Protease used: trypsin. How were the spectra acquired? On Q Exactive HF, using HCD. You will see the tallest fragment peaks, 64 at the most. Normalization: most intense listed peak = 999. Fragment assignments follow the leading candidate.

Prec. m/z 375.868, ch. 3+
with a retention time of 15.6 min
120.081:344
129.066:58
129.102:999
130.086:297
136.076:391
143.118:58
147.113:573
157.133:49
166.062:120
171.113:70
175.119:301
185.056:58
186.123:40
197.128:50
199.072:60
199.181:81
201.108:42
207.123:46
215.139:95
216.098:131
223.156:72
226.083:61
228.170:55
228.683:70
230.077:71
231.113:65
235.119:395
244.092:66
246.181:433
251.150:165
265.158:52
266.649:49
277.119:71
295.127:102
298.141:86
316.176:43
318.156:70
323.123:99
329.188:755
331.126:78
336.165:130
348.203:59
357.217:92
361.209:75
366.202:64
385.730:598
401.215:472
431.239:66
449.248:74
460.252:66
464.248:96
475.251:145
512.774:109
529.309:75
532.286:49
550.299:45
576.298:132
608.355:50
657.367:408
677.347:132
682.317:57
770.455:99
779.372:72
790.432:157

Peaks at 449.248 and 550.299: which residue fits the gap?
The spacing of 101.051 matches threonine (T), whose residue mass is 101.048.

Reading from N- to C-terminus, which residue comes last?
That is lysine (K).

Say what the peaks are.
{"y1": 147.113, "y2": 246.181, "y3": 361.209, "y4": 475.251, "y5": 576.298, "y6": 677.347, "y7": 790.432, "y8²⁺": 464.248, "y9²⁺": 512.774, "b3": 336.165, "b4": 449.248, "b5": 550.299, "y1-H2O": 129.102, "y1-NH3": 130.086, "y2-H2O": 228.170, "b3-H2O": 318.156, "b4-H2O": 431.239, "b5-H2O": 532.286, "b5-H2O²⁺": 266.649, "a2": 171.113, "TND internal": 331.126, "PHL internal": 348.203}

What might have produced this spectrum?
TPHLTTNDVK (confidence 99%)

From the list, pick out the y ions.
y1, y2, y3, y4, y5, y6, y7, y8 and y9.

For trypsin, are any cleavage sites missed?
No.